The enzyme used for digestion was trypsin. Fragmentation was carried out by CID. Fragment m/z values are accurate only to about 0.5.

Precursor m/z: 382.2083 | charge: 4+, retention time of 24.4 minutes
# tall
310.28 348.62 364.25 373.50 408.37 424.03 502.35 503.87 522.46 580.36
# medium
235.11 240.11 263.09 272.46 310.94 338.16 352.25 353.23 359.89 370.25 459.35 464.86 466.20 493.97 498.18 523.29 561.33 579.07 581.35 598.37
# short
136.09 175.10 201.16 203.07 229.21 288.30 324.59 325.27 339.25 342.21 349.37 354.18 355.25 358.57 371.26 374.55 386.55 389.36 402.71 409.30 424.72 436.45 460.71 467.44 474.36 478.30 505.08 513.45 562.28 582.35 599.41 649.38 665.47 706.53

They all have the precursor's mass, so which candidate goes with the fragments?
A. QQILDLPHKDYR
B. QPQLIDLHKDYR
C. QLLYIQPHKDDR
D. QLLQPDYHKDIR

The answer is QQILDLPHKDYR, option A. b and y ions matched: 18 for A, 10 for B, 7 for C and 9 for D.

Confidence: very high
Explained peaks:
175.10  y1
338.16  y2
408.37  y6++
310.28  y7+++
522.46  y8++
348.62  y8+++
579.07  y9++
424.03  y10+++
370.25  b3
598.37  b5
352.25  b3-H2O
580.36  b5-H2O
229.21  a2
136.09  imm(Y)
599.41  b5 iso1